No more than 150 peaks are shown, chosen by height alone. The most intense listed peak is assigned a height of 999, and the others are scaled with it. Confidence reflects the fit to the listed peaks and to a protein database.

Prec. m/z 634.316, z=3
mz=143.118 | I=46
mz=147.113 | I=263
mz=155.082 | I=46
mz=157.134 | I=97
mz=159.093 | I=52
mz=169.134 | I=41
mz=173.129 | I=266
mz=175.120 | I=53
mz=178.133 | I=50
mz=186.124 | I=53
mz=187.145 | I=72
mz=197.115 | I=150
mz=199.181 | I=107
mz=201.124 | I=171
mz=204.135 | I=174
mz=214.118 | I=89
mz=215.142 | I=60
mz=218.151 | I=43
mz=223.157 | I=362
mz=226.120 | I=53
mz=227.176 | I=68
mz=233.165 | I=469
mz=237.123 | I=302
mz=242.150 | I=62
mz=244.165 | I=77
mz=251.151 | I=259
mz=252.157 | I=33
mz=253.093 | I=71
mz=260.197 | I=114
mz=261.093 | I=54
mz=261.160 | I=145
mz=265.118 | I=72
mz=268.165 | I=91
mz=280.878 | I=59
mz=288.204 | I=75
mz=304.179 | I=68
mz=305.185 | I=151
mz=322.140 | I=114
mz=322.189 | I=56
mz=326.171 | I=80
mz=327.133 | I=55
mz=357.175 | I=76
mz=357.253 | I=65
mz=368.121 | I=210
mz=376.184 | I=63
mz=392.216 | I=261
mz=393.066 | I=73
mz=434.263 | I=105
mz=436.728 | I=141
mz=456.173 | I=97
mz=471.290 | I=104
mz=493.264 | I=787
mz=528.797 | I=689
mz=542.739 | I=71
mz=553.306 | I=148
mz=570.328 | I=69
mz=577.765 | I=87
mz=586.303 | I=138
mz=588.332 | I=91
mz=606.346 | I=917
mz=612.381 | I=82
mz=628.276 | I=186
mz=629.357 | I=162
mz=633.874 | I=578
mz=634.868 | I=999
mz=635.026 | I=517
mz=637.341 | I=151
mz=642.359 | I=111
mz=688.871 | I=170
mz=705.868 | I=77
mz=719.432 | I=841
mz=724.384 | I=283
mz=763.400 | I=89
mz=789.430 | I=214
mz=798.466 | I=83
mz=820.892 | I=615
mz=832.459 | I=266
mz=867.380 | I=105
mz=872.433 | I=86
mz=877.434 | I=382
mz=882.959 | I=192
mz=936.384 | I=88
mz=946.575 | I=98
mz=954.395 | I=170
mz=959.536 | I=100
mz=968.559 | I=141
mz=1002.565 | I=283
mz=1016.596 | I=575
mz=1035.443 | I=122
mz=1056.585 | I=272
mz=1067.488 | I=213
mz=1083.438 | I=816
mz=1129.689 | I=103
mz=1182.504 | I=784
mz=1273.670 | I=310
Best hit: FLDDHPGGDEVILTSTGK
Estimated confidence: high
PTMs: none
Monoisotopic mass: 1899.9214 Da
Matched intensity: 45%
Backbone bonds with an ion: 14 of 17
Observed mass: 1899.926 Da
Peaks accounted for: 147.113 = y1; 155.082 = internal PG; 186.124 = y2-H2O; 187.145 = internal LT-CO; 199.181 = internal IL-CO; 204.135 = y2; 215.142 = internal LT; 227.176 = internal IL; 233.165 = a2; 253.093 = internal DH; 261.160 = b2; 305.185 = y3; 327.133 = internal PGGD; 368.121 = internal DDH; 376.184 = b3; 392.216 = y4; 456.173 = internal PGGDE; 493.264 = y5; 588.332 = y6-H2O; 606.346 = y6; 628.276 = b5; 637.341 = y13^2; 705.868 = y14^2; 719.432 = y7; 820.892 = y16^2; 877.434 = y17^2; 936.384 = b9-H2O; 954.395 = b9; 1083.438 = b10; 1182.504 = b11; 1273.670 = y13

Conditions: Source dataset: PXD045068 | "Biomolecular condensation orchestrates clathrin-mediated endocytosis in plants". Species sampled: Arabidopsis thaliana. Sample details: strain: PSB-D; material: cell suspension culture. The protease used was trypsin. Instrument = Q Exactive.